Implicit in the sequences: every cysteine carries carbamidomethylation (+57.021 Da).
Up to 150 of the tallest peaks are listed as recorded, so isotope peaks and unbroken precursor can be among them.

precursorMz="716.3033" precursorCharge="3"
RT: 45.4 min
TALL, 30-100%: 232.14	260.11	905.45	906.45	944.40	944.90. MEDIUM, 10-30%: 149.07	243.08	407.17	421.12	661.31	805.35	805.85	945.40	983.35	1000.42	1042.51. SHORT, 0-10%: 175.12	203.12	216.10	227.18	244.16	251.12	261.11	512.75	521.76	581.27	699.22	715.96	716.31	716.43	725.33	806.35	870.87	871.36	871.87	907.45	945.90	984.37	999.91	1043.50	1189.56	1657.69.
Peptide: MQFMCEMFHPNIYADGR (almost certain, 99%)
Modified residues: only the fixed ones; Explained intensity: 83%; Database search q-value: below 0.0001; Source protein: Ubiquitin-conjugating enzyme E2 G2 (NEZAVI_LOCUS2260, A0A9P0E9V7); Organism: Nezara viridula; Neutral mass: 2145.888 Da; Residues the ladder does not order: M1-Q2, E6-M7, P10-I12, Y13-D15
Matched peaks:
| m/z | ion |
|---|---|
| 175.12 | y1 |
| 232.14 | y2 |
| 581.27 | y5 |
| 905.45 | y8 |
| 1042.51 | y9 |
| 521.76 | y9²⁺ |
| 1189.56 | y10 |
| 725.33 | y12²⁺ |
| 805.35 | y13²⁺ |
| 870.87 | y14²⁺ |
| 944.40 | y15²⁺ |
| 260.11 | b2 |
| 407.17 | b3 |
| 512.75 | y9-H2O²⁺ |
| 999.91 | y16-NH3²⁺ |
| 243.08 | b2-NH3 |
| 421.12 | internal-MCE |
| 261.11 | b2 13C |
| 805.85 | y13²⁺ 13C |
| 806.35 | y13²⁺ 13C2 |
| 871.36 | y14²⁺ 13C |
| 871.87 | y14²⁺ 13C2 |
| 906.45 | y8 13C |
| 907.45 | y8 13C2 |
| 944.90 | y15²⁺ 13C |
| 945.40 | y15²⁺ 13C2 |
| 945.90 | y15²⁺ 13C3 |
| 1000.42 | y16-NH3²⁺ 13C |
| 1043.50 | y9 13C |

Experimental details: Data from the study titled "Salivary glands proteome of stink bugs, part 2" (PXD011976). The sample was taken from Nezara viridula. Recorded for this sample: material: salivary glands; sex and stage: mature female; extract: soluble protein extract, trypsin digest. The sample was digested using trypsin. Instrument = Q Exactive Plus.